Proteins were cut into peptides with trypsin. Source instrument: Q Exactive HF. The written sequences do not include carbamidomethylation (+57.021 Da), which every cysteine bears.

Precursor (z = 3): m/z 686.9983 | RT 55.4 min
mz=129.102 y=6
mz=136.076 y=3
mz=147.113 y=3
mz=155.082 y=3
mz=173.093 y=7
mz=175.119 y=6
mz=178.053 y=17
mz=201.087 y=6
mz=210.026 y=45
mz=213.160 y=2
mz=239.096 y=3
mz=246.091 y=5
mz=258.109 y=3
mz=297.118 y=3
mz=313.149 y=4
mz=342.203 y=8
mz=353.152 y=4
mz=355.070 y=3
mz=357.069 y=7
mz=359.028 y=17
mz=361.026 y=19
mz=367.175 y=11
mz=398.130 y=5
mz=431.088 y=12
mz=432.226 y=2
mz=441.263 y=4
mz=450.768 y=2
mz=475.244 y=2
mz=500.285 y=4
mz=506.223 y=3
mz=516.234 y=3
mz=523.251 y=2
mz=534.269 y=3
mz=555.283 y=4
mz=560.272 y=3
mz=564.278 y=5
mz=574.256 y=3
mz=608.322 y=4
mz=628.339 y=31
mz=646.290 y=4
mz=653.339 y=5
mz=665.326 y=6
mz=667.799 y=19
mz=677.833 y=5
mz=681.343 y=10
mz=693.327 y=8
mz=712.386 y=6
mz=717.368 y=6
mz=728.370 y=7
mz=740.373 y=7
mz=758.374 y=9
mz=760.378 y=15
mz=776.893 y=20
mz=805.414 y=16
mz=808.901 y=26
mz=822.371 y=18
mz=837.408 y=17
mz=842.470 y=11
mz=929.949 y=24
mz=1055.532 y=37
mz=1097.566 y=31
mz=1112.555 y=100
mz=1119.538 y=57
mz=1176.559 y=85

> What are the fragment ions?
173.09: a2, 175.12: y1, 201.09: b2, 258.11: b3, 297.12: b4-H2O, 313.15: int AGPS, 500.29: y4-CH4SO, 560.27: y9^2+, 564.28: y4, 681.34: y12^2+, 693.33: y5, 758.37: y6-CH4SO, 760.38: y14^2+, 805.41: y16-CH4SO^2+, 808.90: y15^2+, 822.37: y6, 837.41: y16^2+, 929.95: y19^2+, 1055.53: y9-CH4SO, 1112.56: y10-CH4SO, 1119.54: y9, 1176.56: y10

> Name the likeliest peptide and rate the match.
1. AEGGAGPSAGKGPSIEELM(ox)ER [very high]

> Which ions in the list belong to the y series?
y1, y4, y5, y6, y9, y10, y12, y14, y15, y16 and y19.